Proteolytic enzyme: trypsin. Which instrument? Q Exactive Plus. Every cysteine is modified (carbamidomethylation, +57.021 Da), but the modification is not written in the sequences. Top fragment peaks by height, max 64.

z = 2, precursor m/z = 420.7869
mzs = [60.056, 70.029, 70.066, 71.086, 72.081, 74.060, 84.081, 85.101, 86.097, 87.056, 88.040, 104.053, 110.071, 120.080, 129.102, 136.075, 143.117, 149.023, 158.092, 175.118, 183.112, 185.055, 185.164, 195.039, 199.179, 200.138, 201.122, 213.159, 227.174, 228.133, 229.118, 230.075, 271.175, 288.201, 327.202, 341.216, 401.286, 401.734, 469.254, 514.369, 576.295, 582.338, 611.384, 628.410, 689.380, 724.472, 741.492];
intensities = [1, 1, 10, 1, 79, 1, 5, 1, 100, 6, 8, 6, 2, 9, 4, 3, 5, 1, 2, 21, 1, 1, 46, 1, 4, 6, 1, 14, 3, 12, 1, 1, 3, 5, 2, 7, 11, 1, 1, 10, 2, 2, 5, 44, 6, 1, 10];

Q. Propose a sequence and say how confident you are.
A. VLNLLLR
Estimated confidence: 0.99

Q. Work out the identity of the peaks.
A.
175.12: y1+
288.20: y2+
401.29: y3+
514.37: y4+
628.41: y5+
741.49: y6+
213.16: b2+
327.20: b3+
158.09: y1-NH3+
271.18: y2-NH3+
611.38: y5-NH3+
724.47: y6-NH3+
185.16: a2+
199.18: LL-CO internal
200.14: LN-CO internal
227.17: LL internal
228.13: LN internal
341.22: LNL internal
72.08: imm V
86.10: imm L/I
87.06: imm N

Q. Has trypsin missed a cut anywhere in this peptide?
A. Count: 0.